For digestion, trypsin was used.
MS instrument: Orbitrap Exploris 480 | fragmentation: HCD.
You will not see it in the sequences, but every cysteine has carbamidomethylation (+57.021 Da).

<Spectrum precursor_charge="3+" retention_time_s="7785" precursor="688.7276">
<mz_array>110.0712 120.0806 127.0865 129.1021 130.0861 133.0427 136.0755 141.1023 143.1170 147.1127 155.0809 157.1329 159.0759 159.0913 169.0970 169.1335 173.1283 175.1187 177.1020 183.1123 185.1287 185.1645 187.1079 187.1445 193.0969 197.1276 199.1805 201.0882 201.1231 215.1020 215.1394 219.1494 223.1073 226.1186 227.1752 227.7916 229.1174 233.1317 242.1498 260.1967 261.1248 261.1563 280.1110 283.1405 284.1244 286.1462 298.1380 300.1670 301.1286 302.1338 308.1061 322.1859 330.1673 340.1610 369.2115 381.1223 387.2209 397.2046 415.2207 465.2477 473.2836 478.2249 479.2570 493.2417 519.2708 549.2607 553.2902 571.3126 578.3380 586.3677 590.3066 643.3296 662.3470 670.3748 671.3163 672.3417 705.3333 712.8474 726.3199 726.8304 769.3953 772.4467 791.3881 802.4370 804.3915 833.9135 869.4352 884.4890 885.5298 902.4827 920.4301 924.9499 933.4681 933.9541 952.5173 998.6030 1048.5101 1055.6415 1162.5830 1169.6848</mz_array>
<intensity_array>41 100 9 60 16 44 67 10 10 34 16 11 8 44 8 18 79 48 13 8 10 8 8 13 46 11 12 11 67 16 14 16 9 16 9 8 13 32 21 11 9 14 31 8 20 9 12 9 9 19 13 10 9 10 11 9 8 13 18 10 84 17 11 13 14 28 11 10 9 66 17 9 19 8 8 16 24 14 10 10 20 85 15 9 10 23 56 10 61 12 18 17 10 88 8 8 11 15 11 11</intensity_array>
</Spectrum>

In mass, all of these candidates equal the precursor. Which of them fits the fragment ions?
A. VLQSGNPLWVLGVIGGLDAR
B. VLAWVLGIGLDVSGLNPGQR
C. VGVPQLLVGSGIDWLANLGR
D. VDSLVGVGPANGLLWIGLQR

Candidate D, VDSLVGVGPANGLLWIGLQR.

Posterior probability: 0.99
Ions assigned: 159.0913 [immonium W]; 175.1187 [y(1)]; 187.1079 [a(2)]; 215.1020 [b(2)]; 226.1186 [int(GPA)]; 283.1405 [int(PAN)]; 284.1244 [b(3)-H2O]; 286.1462 [y(2)-NH3]; 302.1338 [b(3)]; 340.1610 [int(GPAN)]; 387.2209 [a(4)]; 397.2046 [b(4)-H2O]; 415.2207 [b(4)]; 473.2836 [y(4)]; 553.2902 [b(6)-H2O]; 571.3126 [b(6)]; 586.3677 [y(5)]; 670.3748 [b(7)]; 772.4467 [y(6)]; 885.5298 [y(7)]; 998.6030 [y(8)]; 1055.6415 [y(9)]; 1169.6848 [y(10)]